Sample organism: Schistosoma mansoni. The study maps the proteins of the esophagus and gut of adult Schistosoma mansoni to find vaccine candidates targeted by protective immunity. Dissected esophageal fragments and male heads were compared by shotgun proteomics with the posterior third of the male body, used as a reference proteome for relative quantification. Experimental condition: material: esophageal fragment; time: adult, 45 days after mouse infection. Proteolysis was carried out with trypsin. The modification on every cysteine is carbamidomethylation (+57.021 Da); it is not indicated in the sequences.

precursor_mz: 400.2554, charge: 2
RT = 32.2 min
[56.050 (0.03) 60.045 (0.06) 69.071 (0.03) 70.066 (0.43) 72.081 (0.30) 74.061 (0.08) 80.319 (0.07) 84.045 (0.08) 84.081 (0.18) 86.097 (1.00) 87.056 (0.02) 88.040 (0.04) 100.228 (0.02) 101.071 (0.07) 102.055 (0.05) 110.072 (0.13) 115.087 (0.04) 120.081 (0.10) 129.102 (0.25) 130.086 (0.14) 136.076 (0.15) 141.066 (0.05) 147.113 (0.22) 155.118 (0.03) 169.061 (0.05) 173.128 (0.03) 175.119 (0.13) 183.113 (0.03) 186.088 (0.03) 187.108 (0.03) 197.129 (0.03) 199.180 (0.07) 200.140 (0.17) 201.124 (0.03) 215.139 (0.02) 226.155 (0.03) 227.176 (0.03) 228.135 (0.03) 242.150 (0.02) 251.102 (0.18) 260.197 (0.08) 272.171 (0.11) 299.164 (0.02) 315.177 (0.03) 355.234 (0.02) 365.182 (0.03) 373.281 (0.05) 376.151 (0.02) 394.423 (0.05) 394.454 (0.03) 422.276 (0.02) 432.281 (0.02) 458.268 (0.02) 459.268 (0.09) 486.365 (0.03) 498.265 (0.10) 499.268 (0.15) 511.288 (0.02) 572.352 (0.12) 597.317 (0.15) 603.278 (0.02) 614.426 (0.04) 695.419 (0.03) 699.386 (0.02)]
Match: ANQLLLK [tentative]; ANQLLIK [tentative]
Measured neutral mass: 798.496 Da
Fragment annotation (best match): 84.05 = immonium Q-NH3, 84.08 = immonium K-NH3, 86.10 = immonium L/I, 87.06 = immonium N, 101.07 = immonium Q, 129.10 = y1-H2O, 130.09 = y1-NH3, 147.11 = y1, 169.06 = b2-NH3, 186.09 = b2, 260.20 = y2, 355.23 = int(QLL), 373.28 = y3, 486.37 = y4, 614.43 = y5